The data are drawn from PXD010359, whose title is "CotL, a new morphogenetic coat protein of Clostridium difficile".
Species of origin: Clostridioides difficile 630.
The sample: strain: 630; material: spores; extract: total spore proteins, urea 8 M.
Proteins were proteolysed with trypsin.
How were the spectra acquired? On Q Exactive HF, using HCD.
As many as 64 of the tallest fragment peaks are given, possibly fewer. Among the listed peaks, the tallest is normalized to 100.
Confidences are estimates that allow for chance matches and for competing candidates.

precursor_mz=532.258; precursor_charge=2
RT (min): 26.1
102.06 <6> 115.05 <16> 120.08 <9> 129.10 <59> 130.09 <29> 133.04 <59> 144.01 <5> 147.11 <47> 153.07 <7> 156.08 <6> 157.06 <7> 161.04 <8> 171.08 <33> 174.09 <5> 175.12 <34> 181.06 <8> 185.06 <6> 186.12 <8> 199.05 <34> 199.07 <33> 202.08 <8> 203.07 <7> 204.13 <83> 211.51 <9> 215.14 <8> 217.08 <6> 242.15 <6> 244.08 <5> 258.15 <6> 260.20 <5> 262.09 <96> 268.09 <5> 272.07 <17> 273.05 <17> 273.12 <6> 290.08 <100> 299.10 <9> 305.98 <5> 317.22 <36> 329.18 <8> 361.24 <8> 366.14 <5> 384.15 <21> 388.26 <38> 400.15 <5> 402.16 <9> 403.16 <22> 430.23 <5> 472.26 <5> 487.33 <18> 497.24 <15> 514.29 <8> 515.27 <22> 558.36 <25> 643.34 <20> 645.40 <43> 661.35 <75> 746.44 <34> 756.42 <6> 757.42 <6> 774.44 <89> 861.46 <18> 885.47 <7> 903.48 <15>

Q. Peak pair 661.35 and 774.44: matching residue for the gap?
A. The distance between the peaks is 113.09, which fits the residue mass of leucine or isoleucine (L/I), 113.08.

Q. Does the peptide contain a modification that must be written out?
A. Yes, carbamidomethylation on C1.

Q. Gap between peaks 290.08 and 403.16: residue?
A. For a gap of 113.08, the match is leucine or isoleucine (L/I), with residue mass 113.08.

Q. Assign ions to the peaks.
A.
  147.11 y1
  260.20 y2
  361.24 y3
  661.35 y6
  774.44 y7
  903.48 y8
  290.08 b2
  403.16 b3
  129.10 y1-H2O
  130.09 y1-NH3
  514.29 y5-H2O
  258.15 y5-NH3^2+
  643.34 y6-H2O
  756.42 y7-H2O
  885.47 y8-H2O
  272.07 b2-H2O
  133.04 a1
  262.09 a2
  215.14 internal TI
  273.12 internal GNT
  329.18 internal NTI
  402.16 internal EGNT
  102.06 E immonium

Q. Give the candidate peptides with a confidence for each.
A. C[+57.0215]EIEGNTIK
P(correct): 99%
Likely co-fragmented peptide: GGSDTSAVAIGK [z=2] - b2 115.05, b3 202.08, y2 204.13, y3 317.22, y4 388.26, y5 487.33, y6 558.36, y8 746.44, y9 861.46